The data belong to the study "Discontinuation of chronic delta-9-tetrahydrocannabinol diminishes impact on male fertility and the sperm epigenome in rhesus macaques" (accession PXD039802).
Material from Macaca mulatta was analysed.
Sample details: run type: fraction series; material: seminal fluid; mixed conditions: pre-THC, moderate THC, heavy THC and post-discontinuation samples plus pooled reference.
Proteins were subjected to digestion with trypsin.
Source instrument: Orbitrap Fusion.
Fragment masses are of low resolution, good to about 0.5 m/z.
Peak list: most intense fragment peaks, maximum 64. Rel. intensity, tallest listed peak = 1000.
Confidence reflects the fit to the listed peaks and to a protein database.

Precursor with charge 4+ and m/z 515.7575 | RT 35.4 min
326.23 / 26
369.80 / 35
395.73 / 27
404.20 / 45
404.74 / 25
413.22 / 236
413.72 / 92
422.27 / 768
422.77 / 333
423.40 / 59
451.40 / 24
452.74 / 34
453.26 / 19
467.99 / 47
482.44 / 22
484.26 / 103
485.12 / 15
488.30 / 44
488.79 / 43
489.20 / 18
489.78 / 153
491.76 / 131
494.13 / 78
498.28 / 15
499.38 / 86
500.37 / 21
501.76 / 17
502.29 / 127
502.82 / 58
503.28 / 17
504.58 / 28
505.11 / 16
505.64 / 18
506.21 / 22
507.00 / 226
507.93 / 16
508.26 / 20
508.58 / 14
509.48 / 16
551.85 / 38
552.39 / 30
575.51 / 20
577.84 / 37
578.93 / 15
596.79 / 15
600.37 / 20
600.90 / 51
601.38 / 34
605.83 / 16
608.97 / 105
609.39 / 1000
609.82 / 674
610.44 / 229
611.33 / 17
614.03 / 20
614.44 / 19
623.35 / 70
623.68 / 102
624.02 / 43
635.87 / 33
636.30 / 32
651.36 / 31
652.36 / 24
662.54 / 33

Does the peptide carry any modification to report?
Yes. Mods: a TMTpro tag on the N-terminus.

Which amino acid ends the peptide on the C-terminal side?
Serine (S)

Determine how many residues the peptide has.
It has 15 residues.

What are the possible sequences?
(tmtpro)-GHYQNVVDVREEHSS (99%)

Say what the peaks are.
422.27	y7²⁺
499.38	b2
502.29	b6²⁺
609.39	b8²⁺
491.76	b10³⁺
623.68	b13³⁺
413.22	y7-H2O²⁺
500.37	b2+i